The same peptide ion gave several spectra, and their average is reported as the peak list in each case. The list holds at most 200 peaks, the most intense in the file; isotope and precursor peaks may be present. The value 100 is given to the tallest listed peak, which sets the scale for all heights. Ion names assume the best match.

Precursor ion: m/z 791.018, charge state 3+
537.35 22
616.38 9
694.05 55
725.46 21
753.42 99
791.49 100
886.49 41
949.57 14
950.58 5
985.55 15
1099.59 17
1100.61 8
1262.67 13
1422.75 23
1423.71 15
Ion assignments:
537.35,y4
886.49,y7
985.55,y8
1099.59,y9
1262.67,y10
1422.75,y11
616.38,b6
753.42,b7
949.57,b9
694.05,b12^2
725.46,a7
950.58,b9 isotope
1100.61,y9 isotope
1423.71,y11 isotope
What it could be:
#1 GTDREGHPVC(cam)YNVYGEFQDK [90%]
PTMs: carbamidomethylation on C10
Cleavages seen: 8 of 19
Residues the ladder does not order: G1-G6, P8-V9, Y14-E16, F17-K20

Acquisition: Biological source: Zea mays. Fragmentation used: HCD. Expect fragment mass errors of up to 0.5 m/z.